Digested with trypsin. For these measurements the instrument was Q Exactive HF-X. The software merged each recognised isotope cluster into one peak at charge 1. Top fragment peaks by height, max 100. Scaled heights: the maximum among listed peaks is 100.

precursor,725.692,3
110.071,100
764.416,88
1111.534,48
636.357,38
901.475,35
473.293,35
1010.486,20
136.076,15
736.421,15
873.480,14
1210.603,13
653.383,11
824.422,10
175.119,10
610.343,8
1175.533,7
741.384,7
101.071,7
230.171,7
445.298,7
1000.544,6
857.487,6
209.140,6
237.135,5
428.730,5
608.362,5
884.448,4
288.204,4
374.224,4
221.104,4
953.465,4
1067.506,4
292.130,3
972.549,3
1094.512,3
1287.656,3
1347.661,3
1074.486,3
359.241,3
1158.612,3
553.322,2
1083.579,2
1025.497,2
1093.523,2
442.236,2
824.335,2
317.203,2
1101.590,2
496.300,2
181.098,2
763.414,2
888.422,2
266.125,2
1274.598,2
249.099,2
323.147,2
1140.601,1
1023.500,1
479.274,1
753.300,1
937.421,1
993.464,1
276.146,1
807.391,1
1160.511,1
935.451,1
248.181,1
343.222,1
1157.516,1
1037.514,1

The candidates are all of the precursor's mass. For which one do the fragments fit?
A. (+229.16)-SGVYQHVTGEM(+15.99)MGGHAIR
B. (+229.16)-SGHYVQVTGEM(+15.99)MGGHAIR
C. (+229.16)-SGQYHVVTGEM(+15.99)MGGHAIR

(+229.16)-SGVYQHVTGEM(+15.99)MGGHAIR, labeled A. A count of matched b and y ions gives 21 for A, 18 for B and 18 for C.

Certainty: 0.95
Annotation: 110.07 immonium H, 764.42 b5, 1111.53 y11-CH4SO, 636.36 b4, 901.48 b6, 473.29 b3, 1010.49 y10-CH4SO, 136.08 immonium Y, 736.42 a5, 873.48 a6, 1210.60 y12-CH4SO, 824.42 y8-CH4SO, 175.12 y1, 610.34 y6, 1175.53 y11, 741.38 y7, 101.07 immonium Q, 230.17 cleaved tag, 445.30 a3, 1000.54 b7, 209.14 internal HV-CO, 237.14 internal HV, 608.36 a4, 884.45 b6-NH3, 288.20 y2, 374.22 b2, 953.47 y9-CH4SO, 292.13 internal YQ, 972.55 a7, 1287.66 b10, 1347.66 y13-CH4SO, 1074.49 y10, 359.24 y3, 1158.61 b9, 553.32 y5, 1083.58 b8-H2O, 442.24 b6-H2O++, 317.20 b1, 1101.59 b8, 496.30 y4, 888.42 y8, 266.13 internal QH, 1274.60 y12, 323.15 internal GGHA, 1140.60 b9-H2O, 479.27 y4-NH3, 1157.52 y11-H2O